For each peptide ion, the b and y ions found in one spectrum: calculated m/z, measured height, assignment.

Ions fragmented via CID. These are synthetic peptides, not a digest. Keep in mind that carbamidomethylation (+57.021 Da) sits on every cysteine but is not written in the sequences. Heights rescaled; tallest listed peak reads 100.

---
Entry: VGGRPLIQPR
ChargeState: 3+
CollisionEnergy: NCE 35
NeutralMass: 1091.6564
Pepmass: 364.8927
mz: [157.097, 272.172, 347.224, 400.230, 411.253, 468.791, 497.301, 580.357]
relInt: [2.00, 4.00, 3.00, 4.00, 2.00, 13.00, 100.00, 1.00]
label: ["b2", "y2", "b7++", "y3", "b8++", "y8++", "y9++", "b6"]

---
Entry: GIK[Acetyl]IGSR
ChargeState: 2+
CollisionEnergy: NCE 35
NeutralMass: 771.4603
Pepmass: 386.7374
mz: [171.113, 175.119, 227.655, 256.166, 262.151, 301.685, 319.172, 341.218, 358.227, 432.257, 454.302, 511.324, 598.356, 602.362]
relInt: [17.00, 5.00, 1.00, 1.00, 9.00, 83.01, 58.01, 95.02, 4.00, 100.00, 24.00, 6.00, 3.00, 66.02]
label: ["b2", "y1", "b4++", "b5++", "y2", "y5++", "y3", "b3", "y6++", "y4", "b4", "b5", "b6", "y5"]

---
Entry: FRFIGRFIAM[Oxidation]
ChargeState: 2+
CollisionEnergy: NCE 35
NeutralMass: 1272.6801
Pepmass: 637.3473
mz: [237.090, 304.177, 327.176, 350.174, 389.230, 412.228, 451.245, 462.764, 485.763, 497.243, 519.306, 554.824, 563.813, 564.329, 621.351, 653.344, 710.365, 777.452, 823.449, 970.518, 1108.641, 1126.619]
relInt: [11.49, 26.44, 2.30, 2.30, 14.94, 1.15, 5.75, 12.65, 1.15, 25.29, 27.59, 100.00, 56.30, 89.65, 5.75, 4.60, 12.65, 4.60, 10.35, 37.94, 4.60, 2.30]
label: ["y2", "b2", "y5++", "y3", "b6++", "y7++", "b3", "b7++", "y8++", "y4", "b8++", "b9++", "y9++", "b4", "b5", "y5", "y6", "b6", "y7", "y8", "b9", "y9"]